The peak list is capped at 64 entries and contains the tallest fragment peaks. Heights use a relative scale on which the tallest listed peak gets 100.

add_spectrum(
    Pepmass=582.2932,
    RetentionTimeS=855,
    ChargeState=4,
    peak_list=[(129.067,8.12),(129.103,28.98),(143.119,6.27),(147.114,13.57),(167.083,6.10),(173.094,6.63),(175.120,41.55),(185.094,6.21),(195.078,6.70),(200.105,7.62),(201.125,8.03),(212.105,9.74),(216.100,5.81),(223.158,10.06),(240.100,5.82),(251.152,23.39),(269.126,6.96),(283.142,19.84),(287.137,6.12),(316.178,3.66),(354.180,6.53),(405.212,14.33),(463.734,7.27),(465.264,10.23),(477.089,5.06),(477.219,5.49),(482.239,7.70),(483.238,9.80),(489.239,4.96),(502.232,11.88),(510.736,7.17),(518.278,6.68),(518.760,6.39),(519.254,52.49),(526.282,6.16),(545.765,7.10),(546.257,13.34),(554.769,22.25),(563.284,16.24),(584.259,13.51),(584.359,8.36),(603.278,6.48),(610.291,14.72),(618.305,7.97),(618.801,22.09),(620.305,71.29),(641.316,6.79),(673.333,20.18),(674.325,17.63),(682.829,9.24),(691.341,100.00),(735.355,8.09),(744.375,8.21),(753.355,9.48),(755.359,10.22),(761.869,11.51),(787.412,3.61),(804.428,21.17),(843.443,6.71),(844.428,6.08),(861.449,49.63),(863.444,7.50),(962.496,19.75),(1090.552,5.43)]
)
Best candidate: HLM(ox)KN(deam)NPGQAQQTGLATNTER, 80%; or HLM(ox)KNN(deam)PGQAQQTGLATNTER, 15%
The doubt is over which residue is modified.
Source protein: Protein SLX4IP (SLX4IP, Q5VYV7); Protein positions: 369-389
Fragment annotation for the first candidate: y(1) (175.120); y(3) (405.212); y(4) (519.254); y(5) (620.305); y(6) (691.341); y(7) (804.428); y(8) (861.449); y(9) (962.496); y(10) (1090.552); b(2) (251.152); b(4) (526.282); b(5) (641.316); b(6) (755.359); b(10)²⁺ (554.769); b(11)²⁺ (618.801); b(12)²⁺ (682.829); b(13)³⁺ (489.239); b(14)²⁺ (761.869); y(2)-NH3 (287.137); y(4)-NH3 (502.232); y(5)-NH3 (603.278); y(6)-H2O (673.333); y(6)-NH3 (674.325); y(8)-H2O (843.443); y(8)-NH3 (844.428); b(9)-NH3²⁺ (510.736); b(10)-H2O²⁺ (545.765); b(10)-NH3²⁺ (546.257); b(11)-NH3²⁺ (610.291); b(14)-NH3²⁺ (753.355); a(2) (223.158); int AT (173.094); int QA (200.105); int NP (212.105); int TN (216.100); int NPG (269.126); int PGQ (283.142); int PGQA (354.180); int PGQAQ (482.239)

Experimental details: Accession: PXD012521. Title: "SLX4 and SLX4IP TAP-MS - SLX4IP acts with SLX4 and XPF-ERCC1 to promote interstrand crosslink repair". This one is from Homo sapiens. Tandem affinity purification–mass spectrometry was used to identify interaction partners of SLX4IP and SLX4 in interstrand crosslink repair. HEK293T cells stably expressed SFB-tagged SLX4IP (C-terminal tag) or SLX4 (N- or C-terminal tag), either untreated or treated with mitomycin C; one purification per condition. Sample conditions: strain: HEK293T; material: cells; genotype: stable expression of C-terminal SFB-tagged SLX4IP; treatment: untreated; extract: tandem affinity purification (streptavidin and S-protein beads). The protein sample was treated with trypsin for digestion. Mass spectrometer Q Exactive, fragmentation HCD.